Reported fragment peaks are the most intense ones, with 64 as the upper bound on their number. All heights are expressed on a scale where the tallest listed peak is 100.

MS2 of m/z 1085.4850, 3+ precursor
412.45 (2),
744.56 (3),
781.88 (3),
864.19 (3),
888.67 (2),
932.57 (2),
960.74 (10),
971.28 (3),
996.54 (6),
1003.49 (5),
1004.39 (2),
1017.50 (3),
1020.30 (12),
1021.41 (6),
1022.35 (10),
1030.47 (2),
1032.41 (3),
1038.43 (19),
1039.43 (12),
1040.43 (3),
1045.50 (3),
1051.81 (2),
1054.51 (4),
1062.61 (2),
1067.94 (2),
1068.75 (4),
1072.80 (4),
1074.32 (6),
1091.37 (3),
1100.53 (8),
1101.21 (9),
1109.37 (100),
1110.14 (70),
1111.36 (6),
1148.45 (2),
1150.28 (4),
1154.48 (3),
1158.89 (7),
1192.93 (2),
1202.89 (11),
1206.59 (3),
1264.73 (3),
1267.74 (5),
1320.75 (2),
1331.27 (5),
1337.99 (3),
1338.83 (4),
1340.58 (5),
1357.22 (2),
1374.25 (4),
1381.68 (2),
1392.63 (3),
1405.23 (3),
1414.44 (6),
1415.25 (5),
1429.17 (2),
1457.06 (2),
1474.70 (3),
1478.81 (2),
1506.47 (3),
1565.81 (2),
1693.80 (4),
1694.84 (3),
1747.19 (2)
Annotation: y6 (744.56); y9 +EGS (1017.50); y14++ (781.88); y21++ (1109.37); b9 (1038.43); b11 +PE (1264.73); b13 +AG (1392.63); b9-H2O (1020.30); y18++ or b18++ (960.74); b9 isotope (1039.43)
Ranking:
#1 NNAEFFESVPEAGNSVNNSTEEGSYTVSFK: strong, 90%
Modified residues: none; Calculated monoisotopic mass: 3253.4324 Da; Precursor mass error: +0.2 ppm; Intensity explained: 38%; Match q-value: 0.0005

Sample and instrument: Species listed for the study: Bathymodiolus thermophilus and Bathymodiolus azoricus. Conditions of this sample: material: gill tissue. Enzyme used for proteolysis: trypsin. Fragment m/z values are accurate only to about 0.5.